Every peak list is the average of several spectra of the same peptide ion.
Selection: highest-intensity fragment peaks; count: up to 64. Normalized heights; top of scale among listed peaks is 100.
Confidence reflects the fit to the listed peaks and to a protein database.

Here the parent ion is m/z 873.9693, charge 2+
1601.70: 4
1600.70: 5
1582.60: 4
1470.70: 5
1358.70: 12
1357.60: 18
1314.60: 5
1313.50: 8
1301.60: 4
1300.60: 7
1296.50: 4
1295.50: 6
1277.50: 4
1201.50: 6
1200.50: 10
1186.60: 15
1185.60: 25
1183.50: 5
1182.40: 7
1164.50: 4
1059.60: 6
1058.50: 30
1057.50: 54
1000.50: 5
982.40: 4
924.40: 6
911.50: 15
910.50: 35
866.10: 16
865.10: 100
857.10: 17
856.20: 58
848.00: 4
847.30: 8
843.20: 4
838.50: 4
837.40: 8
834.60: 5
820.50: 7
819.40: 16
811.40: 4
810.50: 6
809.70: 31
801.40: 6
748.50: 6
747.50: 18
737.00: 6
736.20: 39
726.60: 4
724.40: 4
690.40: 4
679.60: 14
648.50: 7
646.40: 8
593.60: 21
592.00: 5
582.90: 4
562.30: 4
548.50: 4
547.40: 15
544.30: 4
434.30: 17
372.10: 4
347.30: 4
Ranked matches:
1) EFLGDKFYTVISSLK (secure, 99%)
Chemical formula: C83H127N17O24
Explained intensity: 73%
Marked peaks:
m/z 347.30: y3
m/z 372.10: b3-H2O
m/z 434.30: y4
m/z 544.30: b5-H2O
m/z 547.40: y5
m/z 548.50: y5 M+1
m/z 562.30: b5
m/z 593.60: y10++
m/z 646.40: y6
m/z 679.60: y12++
m/z 690.40: b6
m/z 736.20: y13++
m/z 747.50: y7
m/z 748.50: y7 M+1
m/z 809.70: y14++
m/z 819.40: b7-H2O
m/z 837.40: b7
m/z 838.50: b7 M+1
m/z 865.10: p-H2O++
m/z 910.50: y8
m/z 911.50: y8 M+1
m/z 982.40: b8-H2O
m/z 1000.50: b8
m/z 1057.50: y9
m/z 1058.50: y9 M+1
m/z 1185.60: y10
m/z 1186.60: y10 M+1
m/z 1200.50: b10
m/z 1201.50: b10 M+1
m/z 1295.50: b11-H2O
m/z 1300.60: y11
m/z 1301.60: y11 M+1
m/z 1313.50: b11
m/z 1314.60: b11 M+1
m/z 1357.60: y12
m/z 1358.70: y12 M+1

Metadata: The origin of the sample is Gallus gallus. Fragmentation = CID. Expect fragment mass errors of up to 0.5 m/z.